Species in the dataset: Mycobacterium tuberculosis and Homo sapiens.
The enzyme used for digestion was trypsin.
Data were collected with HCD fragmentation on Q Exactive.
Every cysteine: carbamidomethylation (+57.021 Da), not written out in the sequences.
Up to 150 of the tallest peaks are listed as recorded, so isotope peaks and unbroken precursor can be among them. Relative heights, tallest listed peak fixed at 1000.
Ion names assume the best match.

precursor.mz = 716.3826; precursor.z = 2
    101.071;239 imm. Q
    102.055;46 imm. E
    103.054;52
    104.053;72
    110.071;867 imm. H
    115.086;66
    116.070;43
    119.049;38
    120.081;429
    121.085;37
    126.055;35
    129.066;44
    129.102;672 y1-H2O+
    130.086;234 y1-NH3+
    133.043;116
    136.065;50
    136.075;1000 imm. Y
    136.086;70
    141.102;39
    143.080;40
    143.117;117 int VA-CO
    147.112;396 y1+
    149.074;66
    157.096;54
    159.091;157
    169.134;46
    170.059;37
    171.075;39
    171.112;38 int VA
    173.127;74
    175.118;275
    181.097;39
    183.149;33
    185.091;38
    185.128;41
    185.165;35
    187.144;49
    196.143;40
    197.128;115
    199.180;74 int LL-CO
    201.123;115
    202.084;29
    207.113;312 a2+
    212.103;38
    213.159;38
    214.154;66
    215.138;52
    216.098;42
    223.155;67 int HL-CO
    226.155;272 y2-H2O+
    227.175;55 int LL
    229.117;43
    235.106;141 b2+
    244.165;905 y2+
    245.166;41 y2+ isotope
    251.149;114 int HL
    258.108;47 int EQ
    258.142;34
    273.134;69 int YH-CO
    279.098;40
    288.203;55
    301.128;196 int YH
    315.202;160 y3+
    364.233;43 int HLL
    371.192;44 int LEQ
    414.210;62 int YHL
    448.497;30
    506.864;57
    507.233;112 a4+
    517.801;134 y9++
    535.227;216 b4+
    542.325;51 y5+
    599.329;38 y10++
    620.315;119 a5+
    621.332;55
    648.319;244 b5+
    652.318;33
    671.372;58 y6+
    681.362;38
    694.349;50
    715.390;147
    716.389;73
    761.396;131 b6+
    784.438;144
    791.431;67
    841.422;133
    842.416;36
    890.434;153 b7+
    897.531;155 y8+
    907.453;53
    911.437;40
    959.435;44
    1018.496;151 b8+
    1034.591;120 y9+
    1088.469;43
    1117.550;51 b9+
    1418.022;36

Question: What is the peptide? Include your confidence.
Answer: AYYHLLEQVAPK
Estimated probability: 99%

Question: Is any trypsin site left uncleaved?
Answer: No.